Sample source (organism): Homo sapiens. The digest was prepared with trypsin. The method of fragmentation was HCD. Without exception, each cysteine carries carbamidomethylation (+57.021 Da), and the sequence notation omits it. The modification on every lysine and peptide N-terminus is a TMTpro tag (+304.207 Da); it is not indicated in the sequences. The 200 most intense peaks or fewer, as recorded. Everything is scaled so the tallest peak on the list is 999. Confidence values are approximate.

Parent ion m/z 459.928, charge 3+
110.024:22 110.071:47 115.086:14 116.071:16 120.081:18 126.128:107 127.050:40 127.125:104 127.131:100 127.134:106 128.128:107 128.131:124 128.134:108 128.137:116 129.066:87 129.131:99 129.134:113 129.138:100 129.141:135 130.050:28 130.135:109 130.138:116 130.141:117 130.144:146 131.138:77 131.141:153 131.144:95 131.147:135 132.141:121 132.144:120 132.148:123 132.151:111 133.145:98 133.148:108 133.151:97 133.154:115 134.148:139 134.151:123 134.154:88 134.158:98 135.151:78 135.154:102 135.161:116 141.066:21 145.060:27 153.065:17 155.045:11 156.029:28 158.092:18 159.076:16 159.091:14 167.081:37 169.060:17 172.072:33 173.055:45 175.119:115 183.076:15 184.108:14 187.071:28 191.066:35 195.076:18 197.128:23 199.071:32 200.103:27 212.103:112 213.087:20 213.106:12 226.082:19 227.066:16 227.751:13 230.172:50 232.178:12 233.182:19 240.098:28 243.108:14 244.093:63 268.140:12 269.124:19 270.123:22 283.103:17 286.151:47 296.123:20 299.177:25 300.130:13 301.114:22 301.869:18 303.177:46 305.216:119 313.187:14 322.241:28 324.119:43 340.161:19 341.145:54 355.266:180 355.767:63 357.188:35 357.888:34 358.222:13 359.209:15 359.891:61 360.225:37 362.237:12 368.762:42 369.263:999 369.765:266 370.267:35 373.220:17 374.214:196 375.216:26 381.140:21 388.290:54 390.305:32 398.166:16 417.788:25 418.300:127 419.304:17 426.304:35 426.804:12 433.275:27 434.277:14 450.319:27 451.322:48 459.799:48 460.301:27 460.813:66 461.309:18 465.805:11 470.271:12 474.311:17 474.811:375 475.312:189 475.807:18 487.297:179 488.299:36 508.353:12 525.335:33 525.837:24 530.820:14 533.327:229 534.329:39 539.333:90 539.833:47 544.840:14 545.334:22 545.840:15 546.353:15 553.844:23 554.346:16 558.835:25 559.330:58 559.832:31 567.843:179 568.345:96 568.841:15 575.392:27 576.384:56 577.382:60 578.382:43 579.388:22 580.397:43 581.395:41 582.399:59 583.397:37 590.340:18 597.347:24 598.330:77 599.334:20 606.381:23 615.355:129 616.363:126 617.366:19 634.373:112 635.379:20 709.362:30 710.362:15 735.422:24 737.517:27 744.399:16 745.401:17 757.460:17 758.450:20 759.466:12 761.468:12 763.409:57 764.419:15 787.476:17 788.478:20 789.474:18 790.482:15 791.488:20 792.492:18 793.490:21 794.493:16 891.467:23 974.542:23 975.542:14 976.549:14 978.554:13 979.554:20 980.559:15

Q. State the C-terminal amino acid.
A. Arginine, R.

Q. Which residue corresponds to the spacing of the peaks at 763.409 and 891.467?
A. The separation is 128.058, consistent with glutamine (Q) at residue mass 128.059.

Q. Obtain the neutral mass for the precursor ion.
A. 1376.762 Da, from (m/z − 1.00728) × 3.

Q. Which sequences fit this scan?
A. LDTEQLAQR
Certainty: very high, 99%

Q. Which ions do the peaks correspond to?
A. y1 +R = 175.119; y2 +Q = 303.177; y3 +A = 374.214; y4 +L = 487.297; y5 +Q = 615.355; y6 +E = 744.399; b1 +L = 418.300; b2 +D = 533.327; b3 +T = 634.373; b4 +E = 763.409; b5 +Q = 891.467; y1-NH3 = 158.092; y2-NH3 = 286.151; y3-NH3 = 357.188; y4-NH3 = 470.271; y5-NH3 = 598.330; b4-H2O = 745.401; a1 = 390.305; a3 = 606.381; a4 = 735.422; internal QLA = 313.187; tag ion = 305.216; tag reporter = 126.128; tag reporter = 127.125; tag reporter = 127.131; tag reporter = 127.134; tag reporter = 128.128; tag reporter = 128.131; tag reporter = 128.134; tag reporter = 128.137; tag reporter = 129.131; tag reporter = 129.134; tag reporter = 129.138; tag reporter = 129.141; tag reporter = 130.135; tag reporter = 130.138; tag reporter = 130.141; tag reporter = 130.144; tag reporter = 131.138; tag reporter = 131.141; tag reporter = 131.144; tag reporter = 131.147; tag reporter = 132.141; tag reporter = 132.144; tag reporter = 132.148; tag reporter = 132.151; tag reporter = 133.145; tag reporter = 133.148; tag reporter = 133.151; tag reporter = 133.154; tag reporter = 134.148; tag reporter = 134.151; tag reporter = 134.154; tag reporter = 134.158; tag reporter = 135.151; tag reporter = 135.154; tag reporter = 135.161; y3 M+1 = 375.216; b1 M+1 = 419.304; y4 M+1 = 488.299; b2 M+1 = 534.329; y5-NH3 M+1 = 599.334; b3 M+1 = 635.379; b4 M+1 = 764.419

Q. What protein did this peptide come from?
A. Serine/threonine-protein kinase tousled-like 2 (TLK2, Q86UE8), residues 159 to 167.

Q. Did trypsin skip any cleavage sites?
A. The peptide contains none.

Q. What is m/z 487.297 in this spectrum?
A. The m/z 487.297 peak is y4, meaning the last 4 residues (LAQR), charge 1+.